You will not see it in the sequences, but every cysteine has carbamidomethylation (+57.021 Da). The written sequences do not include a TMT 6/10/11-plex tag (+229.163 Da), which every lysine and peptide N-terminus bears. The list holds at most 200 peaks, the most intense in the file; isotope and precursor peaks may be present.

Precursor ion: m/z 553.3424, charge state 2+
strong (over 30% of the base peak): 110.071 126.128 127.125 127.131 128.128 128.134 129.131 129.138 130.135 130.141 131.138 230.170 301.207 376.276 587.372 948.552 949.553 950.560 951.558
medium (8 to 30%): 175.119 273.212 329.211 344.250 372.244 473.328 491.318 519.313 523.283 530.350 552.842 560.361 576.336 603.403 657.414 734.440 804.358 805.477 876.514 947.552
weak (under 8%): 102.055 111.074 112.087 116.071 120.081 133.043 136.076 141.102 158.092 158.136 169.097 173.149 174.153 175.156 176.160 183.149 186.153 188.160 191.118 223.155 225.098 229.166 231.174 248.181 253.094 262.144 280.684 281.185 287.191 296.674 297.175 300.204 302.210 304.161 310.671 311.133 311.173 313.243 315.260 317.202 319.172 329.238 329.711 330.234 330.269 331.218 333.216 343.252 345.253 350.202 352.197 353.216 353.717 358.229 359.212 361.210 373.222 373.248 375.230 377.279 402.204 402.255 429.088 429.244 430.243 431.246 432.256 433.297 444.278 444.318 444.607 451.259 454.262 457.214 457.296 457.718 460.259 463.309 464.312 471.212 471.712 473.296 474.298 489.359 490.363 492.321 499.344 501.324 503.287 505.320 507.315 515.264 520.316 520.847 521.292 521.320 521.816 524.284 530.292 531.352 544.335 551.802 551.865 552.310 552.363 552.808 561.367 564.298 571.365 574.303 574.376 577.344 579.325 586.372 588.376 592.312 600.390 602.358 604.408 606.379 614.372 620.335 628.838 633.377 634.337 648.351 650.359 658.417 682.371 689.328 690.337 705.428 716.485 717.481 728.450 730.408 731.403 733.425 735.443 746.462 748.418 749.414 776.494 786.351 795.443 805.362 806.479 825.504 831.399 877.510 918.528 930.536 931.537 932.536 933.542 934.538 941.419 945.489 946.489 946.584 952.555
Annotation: 120.08 is immonium F; 126.13 is tag reporter; 127.13 is tag reporter; 127.13 is tag reporter; 128.13 is tag reporter; 128.13 is tag reporter; 129.13 is tag reporter; 129.14 is tag reporter; 130.14 is tag reporter; 130.14 is tag reporter; 131.14 is tag reporter; 230.17 is whole tag; 231.17 is whole tag isotope; 273.21 is a1; 301.21 is b1; 302.21 is b1 isotope; 344.25 is a2; 345.25 is a2 isotope; 359.21 is y5-17^2; 372.24 is b2; 373.25 is b2 isotope; 376.28 is y1; 377.28 is y1 isotope; 433.30 is y2; 491.32 is a3; 492.32 is a3 isotope; 519.31 is b3; 520.32 is b3 isotope; 530.35 is y3; 531.35 is y3 isotope; 544.34 is prec-18^2; 576.34 is b4; 577.34 is b4 isotope; 587.37 is y4; 588.38 is y4 isotope; 730.41 is b6; 734.44 is y5; 735.44 is y5 isotope; 805.48 is y6; 806.48 is y6 isotope
Rank 1: AAFGPGK
ID confidence: 0.99
Next best: nothing close
Calculated monoisotopic mass: 1104.6697 Da
Error: +0.5 ppm
Explained intensity: 63%
Taxon: Rattus norvegicus
Stretches of unproven order: none

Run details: Species sampled: Rattus norvegicus. The study asks how glucose stimulation changes protein phosphorylation and kinase activity over time in insulin-secreting rat beta-cells. INS-1E cells were exposed to high glucose (16.7 mM) or kept at low glucose (2.5 mM) for 5, 30 and 60 min. Samples were TMT10plex-multiplexed, so each run holds several conditions, and both phospho-enriched and non-enriched fractions were analysed. Digested with trypsin. Tandem mass spectra were obtained on LTQ Orbitrap Elite.